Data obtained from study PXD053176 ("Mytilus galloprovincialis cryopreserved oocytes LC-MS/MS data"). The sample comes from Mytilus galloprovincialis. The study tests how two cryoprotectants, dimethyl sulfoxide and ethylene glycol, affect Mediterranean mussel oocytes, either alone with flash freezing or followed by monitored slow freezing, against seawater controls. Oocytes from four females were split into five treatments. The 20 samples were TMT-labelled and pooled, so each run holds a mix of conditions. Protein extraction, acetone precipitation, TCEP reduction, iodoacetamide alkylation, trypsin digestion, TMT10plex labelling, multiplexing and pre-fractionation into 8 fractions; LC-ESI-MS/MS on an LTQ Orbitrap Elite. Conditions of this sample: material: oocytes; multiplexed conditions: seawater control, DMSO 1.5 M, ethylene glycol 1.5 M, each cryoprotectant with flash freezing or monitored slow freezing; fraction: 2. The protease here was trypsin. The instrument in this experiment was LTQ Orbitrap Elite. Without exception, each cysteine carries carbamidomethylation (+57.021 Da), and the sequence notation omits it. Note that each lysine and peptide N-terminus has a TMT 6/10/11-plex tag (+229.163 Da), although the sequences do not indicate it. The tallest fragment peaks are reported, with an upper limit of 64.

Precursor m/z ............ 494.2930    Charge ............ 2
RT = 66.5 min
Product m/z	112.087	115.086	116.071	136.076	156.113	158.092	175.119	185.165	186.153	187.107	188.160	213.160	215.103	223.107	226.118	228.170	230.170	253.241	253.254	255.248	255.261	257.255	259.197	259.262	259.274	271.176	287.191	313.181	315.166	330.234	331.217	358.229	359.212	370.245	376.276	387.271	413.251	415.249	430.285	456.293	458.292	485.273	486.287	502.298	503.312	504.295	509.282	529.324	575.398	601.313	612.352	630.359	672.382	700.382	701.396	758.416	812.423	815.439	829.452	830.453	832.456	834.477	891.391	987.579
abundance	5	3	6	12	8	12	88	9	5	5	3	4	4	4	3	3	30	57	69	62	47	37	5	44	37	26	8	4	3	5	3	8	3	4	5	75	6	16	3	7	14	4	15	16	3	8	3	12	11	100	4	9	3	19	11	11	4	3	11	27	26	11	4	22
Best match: GAGAN[Deamidated]VLR (prob. 0.99)
PTMs: deamidation on N5; Precursor error: +0.3 ppm; Matched intensity: 45%; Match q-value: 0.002; Source protein: ADP/ATP translocase (MGAL_10B012675, A0A8B6GV47); Protein positions: 269-276; Protein's organism: Mytilus galloprovincialis; Order taken from the database: none
Peak labels: imm(R-NH3) (112.087), y1-NH3 (158.092), y1 (175.119), intact tag (230.170), a1 (259.197), y2-NH3 (271.176), b1 (287.191), a2 (330.234), b2 (358.229), y3-NH3 (370.245), y3 (387.271), b3 (415.249), a4 (458.292), y4-NH3 (485.273), b4 (486.287), y4 (502.298), b5 (601.313), y6 (630.359), b6 (700.382), y7 (701.396), prec (987.579)